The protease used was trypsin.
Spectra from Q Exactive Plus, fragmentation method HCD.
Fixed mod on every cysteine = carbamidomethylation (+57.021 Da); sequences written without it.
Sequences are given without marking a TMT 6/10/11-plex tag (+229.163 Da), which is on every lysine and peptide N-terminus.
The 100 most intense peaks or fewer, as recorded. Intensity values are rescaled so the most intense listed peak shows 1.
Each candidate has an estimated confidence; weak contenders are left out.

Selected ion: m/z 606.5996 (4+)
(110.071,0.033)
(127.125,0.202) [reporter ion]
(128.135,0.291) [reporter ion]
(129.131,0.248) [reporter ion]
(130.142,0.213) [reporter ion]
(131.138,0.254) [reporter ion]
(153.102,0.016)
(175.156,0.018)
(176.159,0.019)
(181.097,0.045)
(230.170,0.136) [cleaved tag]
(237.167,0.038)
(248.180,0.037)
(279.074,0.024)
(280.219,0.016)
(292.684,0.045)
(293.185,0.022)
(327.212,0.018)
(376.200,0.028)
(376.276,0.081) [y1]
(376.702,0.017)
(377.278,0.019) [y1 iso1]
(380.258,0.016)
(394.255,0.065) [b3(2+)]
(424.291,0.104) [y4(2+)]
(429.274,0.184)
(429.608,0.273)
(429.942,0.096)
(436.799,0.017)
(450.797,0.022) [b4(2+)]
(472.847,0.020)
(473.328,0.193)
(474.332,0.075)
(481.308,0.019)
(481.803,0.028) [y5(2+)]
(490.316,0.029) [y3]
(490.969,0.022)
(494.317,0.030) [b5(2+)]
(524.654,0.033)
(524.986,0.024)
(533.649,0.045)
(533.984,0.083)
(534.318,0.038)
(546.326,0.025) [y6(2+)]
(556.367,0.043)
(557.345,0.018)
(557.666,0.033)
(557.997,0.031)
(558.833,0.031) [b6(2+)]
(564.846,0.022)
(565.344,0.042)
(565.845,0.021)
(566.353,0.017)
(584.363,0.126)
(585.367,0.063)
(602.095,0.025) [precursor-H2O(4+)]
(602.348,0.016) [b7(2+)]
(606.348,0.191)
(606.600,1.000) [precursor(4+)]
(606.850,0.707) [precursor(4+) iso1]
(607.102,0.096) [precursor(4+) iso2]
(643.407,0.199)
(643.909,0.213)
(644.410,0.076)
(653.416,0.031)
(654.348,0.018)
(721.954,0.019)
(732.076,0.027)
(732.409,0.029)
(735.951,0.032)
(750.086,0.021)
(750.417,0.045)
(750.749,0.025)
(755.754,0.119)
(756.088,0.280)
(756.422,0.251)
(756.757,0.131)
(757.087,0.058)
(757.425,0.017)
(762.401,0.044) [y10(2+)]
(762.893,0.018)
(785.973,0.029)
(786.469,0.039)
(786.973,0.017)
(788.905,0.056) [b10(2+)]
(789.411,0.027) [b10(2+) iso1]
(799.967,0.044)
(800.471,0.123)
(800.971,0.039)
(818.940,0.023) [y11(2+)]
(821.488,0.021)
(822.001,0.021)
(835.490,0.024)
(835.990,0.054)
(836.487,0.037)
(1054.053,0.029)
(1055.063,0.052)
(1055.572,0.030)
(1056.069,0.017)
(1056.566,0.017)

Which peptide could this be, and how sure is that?
KAELSESEEDKGGK
Confidence in the match: confident, 99%
Not ruled out: nothing close

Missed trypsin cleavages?
The enzyme failed to cut after K1 and K11, giving a count of 2.